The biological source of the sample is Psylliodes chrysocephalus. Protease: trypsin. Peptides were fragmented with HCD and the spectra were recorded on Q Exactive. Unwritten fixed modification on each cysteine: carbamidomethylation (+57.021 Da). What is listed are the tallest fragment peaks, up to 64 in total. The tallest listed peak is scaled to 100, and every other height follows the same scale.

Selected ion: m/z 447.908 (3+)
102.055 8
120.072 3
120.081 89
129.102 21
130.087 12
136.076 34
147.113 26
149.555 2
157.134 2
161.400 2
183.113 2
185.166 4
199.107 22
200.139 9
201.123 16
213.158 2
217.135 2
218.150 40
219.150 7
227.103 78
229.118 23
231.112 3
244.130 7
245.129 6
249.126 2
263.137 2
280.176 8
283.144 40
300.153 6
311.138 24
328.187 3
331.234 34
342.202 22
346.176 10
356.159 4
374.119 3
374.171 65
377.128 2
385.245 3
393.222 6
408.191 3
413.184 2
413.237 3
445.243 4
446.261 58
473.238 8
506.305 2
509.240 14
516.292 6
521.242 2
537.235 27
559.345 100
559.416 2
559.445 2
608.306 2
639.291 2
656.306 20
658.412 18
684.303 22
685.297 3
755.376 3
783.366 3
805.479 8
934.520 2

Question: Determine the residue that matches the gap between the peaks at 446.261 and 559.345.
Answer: The residue mass of leucine or isoleucine (L/I) is 113.084, which matches the gap of 113.084.

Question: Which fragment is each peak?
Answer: 102.055: Imm-E, 120.081: Imm-F, 129.102: y1-H2O, 130.087: y1-NH3, 136.076: Imm-Y, 147.113: y1, 185.166: int. VL-CO, 199.107: int. PE-CO, 200.139: y2-H2O, 201.123: y2-NH3, 213.158: int. VL, 217.135: int. FP-CO, 218.150: y2, 227.103: int. PE, 229.118: int. LD, 245.129: int. FP, 280.176: y5++, 283.144: a2, 300.153: int. DLA, 311.138: b2, 328.187: int. VLD, 331.234: y3, 342.202: int. LDL, 356.159: int. FPE-H2O, 374.171: int. FPE, 408.191: b3, 413.237: int. LDLA, 446.261: y4, 473.238: int. PEFV, 509.240: a4, 516.292: y9++, 521.242: int. FPEF, 537.235: b4, 559.345: y5, 656.306: a5, 658.412: y6, 684.303: b5, 755.376: a6, 783.366: b6, 805.479: y7, 934.520: y8

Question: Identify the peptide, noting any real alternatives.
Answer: YFPEFVLDLAK, 99%

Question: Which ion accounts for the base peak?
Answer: The ion at m/z 559.345 is y5, corresponding to the last 5 residues (LDLAK), charge 1+.

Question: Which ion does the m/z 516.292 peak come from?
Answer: The peak at m/z 516.292 is y9++: the last 9 residues (PEFVLDLAK), charge 2+.

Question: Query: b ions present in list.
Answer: b2, b3, b4, b5 and b6.

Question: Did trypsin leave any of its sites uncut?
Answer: None were missed.